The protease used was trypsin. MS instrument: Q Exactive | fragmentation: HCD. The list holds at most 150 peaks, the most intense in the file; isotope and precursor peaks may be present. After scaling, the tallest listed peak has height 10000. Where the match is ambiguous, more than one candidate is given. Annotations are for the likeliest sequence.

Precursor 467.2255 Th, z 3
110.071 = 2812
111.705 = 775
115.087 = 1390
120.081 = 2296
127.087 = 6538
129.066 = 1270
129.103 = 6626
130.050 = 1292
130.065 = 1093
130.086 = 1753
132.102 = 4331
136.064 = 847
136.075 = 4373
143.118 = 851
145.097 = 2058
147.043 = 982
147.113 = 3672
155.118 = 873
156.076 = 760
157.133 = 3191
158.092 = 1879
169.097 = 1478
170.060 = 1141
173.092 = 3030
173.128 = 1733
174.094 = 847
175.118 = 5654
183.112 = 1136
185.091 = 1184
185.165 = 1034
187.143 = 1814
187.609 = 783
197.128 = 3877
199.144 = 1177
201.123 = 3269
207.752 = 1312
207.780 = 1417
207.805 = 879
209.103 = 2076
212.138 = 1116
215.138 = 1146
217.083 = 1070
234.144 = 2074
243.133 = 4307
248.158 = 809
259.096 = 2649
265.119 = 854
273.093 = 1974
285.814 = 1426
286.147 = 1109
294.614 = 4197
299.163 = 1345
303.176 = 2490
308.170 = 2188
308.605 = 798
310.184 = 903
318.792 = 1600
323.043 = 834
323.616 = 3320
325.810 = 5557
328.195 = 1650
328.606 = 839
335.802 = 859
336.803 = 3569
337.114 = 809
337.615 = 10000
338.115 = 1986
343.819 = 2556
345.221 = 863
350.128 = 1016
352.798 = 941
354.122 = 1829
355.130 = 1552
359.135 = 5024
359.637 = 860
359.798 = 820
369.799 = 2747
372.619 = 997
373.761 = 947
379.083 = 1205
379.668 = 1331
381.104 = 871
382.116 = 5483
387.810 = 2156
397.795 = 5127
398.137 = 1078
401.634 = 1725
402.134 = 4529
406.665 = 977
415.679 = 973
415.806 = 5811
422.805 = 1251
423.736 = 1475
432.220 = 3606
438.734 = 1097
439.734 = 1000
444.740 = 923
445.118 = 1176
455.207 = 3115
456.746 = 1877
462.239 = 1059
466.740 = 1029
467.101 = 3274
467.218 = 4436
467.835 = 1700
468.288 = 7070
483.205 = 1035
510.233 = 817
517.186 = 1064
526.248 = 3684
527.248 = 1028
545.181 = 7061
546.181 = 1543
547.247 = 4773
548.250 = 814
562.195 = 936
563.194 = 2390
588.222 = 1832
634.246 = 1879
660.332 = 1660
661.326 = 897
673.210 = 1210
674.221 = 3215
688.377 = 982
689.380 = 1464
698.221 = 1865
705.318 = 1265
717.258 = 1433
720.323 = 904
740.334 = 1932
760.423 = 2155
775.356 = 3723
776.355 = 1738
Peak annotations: y1 +R = 175.12 | y2 +Q = 303.18 | y3 +E = 432.22 | y4 +D = 547.25 | y5 +I = 660.33 | y6 +D = 775.36 | b2 +AH = 209.10 | b3 +V = 308.17 | b4 +M[Oxidation] = 455.21 | b5 +A = 526.25 | b7 +VD = 740.33 | y1-NH3 = 158.09 | y4-H2O 2+ = 265.12 | y6-NH3 2+ = 379.67 | Imm-H = 110.07 | b5 M+1 = 527.25 | y4 M+1 = 548.25 | y6 M+1 = 776.36
Peptide call: AHVM[Oxidation]AVDIDEQR - 0.99
PTMs: oxidation on M4; Formula: C57H94N18O21S; Explained intensity: 16%; Cleavages seen: 10 of 11; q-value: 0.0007; Precursor neutral mass: 1398.655 Da